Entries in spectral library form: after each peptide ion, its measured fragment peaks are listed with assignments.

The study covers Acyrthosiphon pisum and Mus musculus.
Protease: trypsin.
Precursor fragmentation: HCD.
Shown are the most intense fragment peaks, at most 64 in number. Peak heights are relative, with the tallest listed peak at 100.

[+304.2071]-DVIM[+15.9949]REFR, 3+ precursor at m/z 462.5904
110.071	39	?
112.087	16	imm. R-NH3
115.087	8	?
116.071	8	?
120.069	5	?
120.081	36	imm. F
136.076	10	?
157.108	5	y1-H2O
158.092	12	y1-NH3
160.043	5	?
175.119	50	y1
178.053	26	?
185.165	9	?
210.025	12	?
229.155	11	?
230.170	6	?
304.169	5	y4++
305.161	9	y2-NH3
305.214	11	cleaved tag
317.159	6	?
322.188	56	y2
335.150	7	?
348.257	6	?
360.029	12	?
376.198	9	?
392.247	5	a1
420.242	66	b1
422.569	7	?
430.089	5	?
436.270	5	?
441.257	91	precursor-CH4SO+++
441.591	100	precursor-CH4SO+++ isotope
447.290	6	?
451.230	9	y3
451.320	8	?
451.764	70	?
486.793	7	?
491.315	16	a2
500.791	7	?
519.311	46	b2
519.344	6	?
562.262	6	?
574.306	9	?
575.308	12	?
580.813	11	?
581.312	13	?
582.819	33	?
583.320	58	?
583.822	76	?
590.304	12	y4-NH3
594.358	5	?
597.317	7	b7-H2O++
604.399	17	a3
604.833	8	?
615.820	5	?
630.335	7	?
632.393	10	b3
648.348	6	?
673.342	60	?
690.367	5	y5-CH4SO
786.425	27	?
844.452	6	?
885.495	9	?
1000.523	7	?
Reliability: 0.99